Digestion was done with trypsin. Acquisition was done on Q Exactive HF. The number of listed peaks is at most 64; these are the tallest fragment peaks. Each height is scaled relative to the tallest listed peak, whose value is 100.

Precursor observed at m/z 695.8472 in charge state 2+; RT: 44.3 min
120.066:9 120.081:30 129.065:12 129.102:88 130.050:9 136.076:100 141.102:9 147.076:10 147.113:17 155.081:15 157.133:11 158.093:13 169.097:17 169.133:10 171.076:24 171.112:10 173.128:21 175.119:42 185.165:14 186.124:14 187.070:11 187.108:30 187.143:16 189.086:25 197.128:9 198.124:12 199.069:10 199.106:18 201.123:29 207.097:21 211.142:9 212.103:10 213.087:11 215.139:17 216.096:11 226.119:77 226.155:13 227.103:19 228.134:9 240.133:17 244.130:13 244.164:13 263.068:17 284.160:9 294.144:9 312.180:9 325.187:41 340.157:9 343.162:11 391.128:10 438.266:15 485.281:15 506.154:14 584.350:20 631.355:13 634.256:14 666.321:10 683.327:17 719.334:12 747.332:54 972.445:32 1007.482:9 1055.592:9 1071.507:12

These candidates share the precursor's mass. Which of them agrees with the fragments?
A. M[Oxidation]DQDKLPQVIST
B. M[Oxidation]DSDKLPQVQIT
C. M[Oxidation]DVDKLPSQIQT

Candidate A: M[Oxidation]DQDKLPQVIST. Matched fragment ions of the b and y series: 9 for A, 2 for B and 2 for C.

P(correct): 99%
Explained peaks:
120.07	y1
207.10	y2
263.07	b2
391.13	b3
506.15	b4
634.26	b5
747.33	b6
972.45	b8
1071.51	b9
189.09	y2-H2O
199.07	b2-CH4SO
719.33	a6